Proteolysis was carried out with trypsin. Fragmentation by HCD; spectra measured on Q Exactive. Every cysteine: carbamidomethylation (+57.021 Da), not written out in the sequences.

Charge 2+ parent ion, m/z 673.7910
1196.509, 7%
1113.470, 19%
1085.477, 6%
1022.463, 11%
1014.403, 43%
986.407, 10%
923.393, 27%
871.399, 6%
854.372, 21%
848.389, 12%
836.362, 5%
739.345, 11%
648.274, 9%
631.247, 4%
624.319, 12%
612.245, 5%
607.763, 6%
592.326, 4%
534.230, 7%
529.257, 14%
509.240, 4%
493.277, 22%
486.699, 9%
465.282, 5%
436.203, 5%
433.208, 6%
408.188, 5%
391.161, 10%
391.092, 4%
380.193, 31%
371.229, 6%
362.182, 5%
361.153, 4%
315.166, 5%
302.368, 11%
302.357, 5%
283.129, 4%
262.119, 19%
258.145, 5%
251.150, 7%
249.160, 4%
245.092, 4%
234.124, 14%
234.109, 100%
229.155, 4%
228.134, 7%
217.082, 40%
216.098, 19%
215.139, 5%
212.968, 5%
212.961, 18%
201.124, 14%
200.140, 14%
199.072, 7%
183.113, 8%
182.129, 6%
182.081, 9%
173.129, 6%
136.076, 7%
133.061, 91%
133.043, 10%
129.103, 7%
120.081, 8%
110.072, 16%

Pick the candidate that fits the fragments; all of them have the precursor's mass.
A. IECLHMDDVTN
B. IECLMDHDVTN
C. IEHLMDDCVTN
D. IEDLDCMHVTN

C, i.e. IEHLMDDCVTN. b and y ions matched in the spectrum: 5 for A, 5 for B, 10 for C and 5 for D.

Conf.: 0.98
Fragment assignments: 234.109 y2 | 133.061 y1 | 1014.403 b8 | 217.082 y2-NH3 | 380.193 b3 | 493.277 b4 | 854.372 b7 | 216.098 y2-H2O | 1113.470 b9 | 110.072 H immonium | 201.124 int(VT) | 624.319 b5 | 739.345 b6 | 133.043 C(cam) immonium | 986.407 a8 | 183.113 int(VT-H2O) | 1196.509 b10-H2O | 251.150 int(HL) | 607.763 b10 2+ | 173.129 int(VT-CO) | 1085.477 a9 | 215.139 a2 | 315.166 y3-H2O | 465.282 a4 | 362.182 b3-H2O | 836.362 b7-H2O | 391.092 int(DDC) | 361.153 int(CVT)